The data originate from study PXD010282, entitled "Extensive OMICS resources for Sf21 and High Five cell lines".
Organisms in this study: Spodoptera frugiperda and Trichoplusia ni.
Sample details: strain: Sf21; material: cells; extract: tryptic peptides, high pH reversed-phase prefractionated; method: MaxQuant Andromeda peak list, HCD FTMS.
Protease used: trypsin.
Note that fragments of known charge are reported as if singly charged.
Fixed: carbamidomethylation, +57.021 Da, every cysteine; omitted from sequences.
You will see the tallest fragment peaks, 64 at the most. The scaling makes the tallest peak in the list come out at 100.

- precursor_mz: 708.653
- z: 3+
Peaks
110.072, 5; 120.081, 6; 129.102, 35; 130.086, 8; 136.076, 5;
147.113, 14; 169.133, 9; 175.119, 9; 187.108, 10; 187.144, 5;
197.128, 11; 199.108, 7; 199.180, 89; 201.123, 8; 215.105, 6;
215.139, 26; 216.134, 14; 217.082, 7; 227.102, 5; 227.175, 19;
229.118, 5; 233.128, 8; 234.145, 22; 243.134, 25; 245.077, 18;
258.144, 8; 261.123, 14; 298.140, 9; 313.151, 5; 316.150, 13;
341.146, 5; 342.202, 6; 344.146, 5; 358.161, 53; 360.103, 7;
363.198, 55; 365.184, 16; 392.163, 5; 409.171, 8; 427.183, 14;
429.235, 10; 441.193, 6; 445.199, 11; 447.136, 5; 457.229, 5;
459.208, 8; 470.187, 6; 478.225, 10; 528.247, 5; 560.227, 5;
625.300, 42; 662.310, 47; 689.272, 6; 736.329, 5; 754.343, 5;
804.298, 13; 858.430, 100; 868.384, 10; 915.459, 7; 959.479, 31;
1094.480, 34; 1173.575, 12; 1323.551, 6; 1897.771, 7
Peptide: LLDEDSKNDPENEPYMSK
Assignment confidence: 0.99
Not ruled out: none
Modified residues: none; Share of listed intensity explained: 44%; Bond coverage: 11 of 17; Precursor neutral mass: 2122.937 Da; Stretches of unproven order: E4-K7, N8-D9, P10-E11
Ions assigned:
147.113 → y1
234.145 → y2
365.184 → y3
528.247 → y4
625.300 → y5
313.151 → y5 2+
754.343 → y6
868.384 → y7
1094.480 → y9
1323.551 → y11
1897.771 → y16
227.175 → b2
342.202 → b3
129.102 → y1-H2O
130.086 → y1-NH3
216.134 → y2-H2O
736.329 → y6-H2O
199.180 → a2
341.146 → internal PEN
358.161 → internal LDE
360.103 → internal DED
392.163 → internal PYM
445.199 → internal DSKN
447.136 → internal DEDS
470.187 → internal PENE
136.076 → Imm-Y